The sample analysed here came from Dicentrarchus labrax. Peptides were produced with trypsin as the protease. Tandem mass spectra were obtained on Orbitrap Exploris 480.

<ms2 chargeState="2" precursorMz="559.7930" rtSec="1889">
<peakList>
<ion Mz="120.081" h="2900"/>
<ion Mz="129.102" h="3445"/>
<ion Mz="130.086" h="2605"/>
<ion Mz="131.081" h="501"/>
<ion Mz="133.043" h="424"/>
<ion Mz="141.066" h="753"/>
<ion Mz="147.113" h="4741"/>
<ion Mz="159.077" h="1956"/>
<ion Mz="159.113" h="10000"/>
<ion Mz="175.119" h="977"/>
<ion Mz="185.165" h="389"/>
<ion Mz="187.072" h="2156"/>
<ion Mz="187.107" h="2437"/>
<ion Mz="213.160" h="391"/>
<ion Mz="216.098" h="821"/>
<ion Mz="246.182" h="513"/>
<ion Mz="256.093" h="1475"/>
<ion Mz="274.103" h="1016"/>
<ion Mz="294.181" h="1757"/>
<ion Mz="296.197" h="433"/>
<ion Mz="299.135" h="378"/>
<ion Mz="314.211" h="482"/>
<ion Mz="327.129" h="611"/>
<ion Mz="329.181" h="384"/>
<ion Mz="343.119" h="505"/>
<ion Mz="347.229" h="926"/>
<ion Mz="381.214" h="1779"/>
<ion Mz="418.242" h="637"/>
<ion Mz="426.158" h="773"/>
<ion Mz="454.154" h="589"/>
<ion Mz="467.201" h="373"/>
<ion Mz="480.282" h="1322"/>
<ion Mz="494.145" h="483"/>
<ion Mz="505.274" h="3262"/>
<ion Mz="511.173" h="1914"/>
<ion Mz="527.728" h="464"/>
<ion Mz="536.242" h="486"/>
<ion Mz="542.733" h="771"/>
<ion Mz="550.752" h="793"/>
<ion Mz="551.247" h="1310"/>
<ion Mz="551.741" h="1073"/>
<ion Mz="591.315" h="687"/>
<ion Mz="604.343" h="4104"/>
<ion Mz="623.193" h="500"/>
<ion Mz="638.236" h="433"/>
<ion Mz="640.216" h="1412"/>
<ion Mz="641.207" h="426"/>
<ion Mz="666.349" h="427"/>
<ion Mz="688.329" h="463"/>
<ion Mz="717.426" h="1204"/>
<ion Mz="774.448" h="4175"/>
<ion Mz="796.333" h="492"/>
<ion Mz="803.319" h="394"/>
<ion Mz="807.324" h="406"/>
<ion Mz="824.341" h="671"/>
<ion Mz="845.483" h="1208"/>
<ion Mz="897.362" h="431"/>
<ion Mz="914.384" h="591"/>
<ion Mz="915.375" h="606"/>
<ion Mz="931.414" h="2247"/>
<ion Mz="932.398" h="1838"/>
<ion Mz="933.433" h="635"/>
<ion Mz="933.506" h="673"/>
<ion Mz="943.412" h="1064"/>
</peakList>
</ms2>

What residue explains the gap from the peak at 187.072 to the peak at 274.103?
The gap amounts to 87.031; the matching residue is serine (S) at residue mass 87.032.

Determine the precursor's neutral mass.
M = (m/z − 1.00728) × 2 = 1117.571 Da.

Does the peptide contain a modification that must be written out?
Yes - deamidation on Q2.

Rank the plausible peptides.
1. GQ[+0.9840]SAGLVSSVGR (99%)

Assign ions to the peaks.
159.077	a2
175.119	y1
187.072	b2
216.098	int(SAG)
256.093	b3-H2O
274.103	b3
327.129	b4-H2O
329.181	int(SAGL)
418.242	y4
505.274	y5
604.343	y6
717.426	y7
774.448	y8
845.483	y9

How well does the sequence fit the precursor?
The m/z calculates to 559.7937, so the error is -1.2 ppm.